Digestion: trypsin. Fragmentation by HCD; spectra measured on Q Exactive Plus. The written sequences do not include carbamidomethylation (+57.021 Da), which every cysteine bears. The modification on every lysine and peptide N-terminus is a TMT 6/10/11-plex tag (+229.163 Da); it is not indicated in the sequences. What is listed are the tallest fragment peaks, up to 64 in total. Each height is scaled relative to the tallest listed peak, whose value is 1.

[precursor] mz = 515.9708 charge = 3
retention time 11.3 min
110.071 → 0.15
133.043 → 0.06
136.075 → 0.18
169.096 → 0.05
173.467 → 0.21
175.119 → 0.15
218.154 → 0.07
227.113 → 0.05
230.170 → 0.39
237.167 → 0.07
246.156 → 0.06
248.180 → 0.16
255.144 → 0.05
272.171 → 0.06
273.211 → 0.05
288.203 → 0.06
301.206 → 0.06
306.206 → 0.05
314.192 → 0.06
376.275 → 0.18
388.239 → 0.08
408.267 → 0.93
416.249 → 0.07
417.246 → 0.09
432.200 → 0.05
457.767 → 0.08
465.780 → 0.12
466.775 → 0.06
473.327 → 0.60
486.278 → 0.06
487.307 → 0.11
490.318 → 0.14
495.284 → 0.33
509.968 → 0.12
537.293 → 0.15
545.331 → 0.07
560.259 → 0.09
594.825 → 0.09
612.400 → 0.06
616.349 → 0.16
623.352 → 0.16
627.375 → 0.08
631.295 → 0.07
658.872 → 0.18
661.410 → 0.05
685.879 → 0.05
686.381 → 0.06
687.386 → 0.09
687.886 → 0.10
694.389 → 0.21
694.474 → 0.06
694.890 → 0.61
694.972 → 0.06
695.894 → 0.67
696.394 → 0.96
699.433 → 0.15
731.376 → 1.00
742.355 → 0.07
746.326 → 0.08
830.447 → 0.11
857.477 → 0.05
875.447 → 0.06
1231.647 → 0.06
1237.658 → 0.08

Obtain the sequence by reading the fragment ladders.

The 3+ precursor ion, m/z 515.9708, has neutral mass 1544.891 Da.

Stepping through the b ions from the N-terminus, beginning from a proton (1.007):
b1 301.206: +300.199 = A with the terminal +229.16
b2 388.239: +87.033 = S
b3 487.307: +99.068 = V
b4 616.349: +129.042 = E
b5 731.376: +115.027 = perhaps D
b6 830.447: +99.071 = V
Final b -> MH+ less water: 697.44 = a gap that this step does not resolve

Partial sequence: ASVE<gap 115.027>V<gap 697.44>.

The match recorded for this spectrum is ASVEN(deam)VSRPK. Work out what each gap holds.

115.027 = N(deam) (calculated 115.027)
697.44 = SRPK(tmt) (calculated 697.444)
Peptide mass: 1544.893 Da (calculated).

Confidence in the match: 0.99
Identified fragments: 230.170 is tag ion, 237.167 is y2++, 273.211 is a1, 301.206 is b1, 376.275 is y1, 388.239 is b2, 408.267 is y5++, 465.780 is y6++, 473.327 is y2, 487.307 is b3, 509.968 is precursor-H2O+++, 537.293 is b8++, 612.400 is y3-NH3, 616.349 is b4, 623.352 is y9++, 699.433 is y4-NH3, 731.376 is b5, 830.447 is b6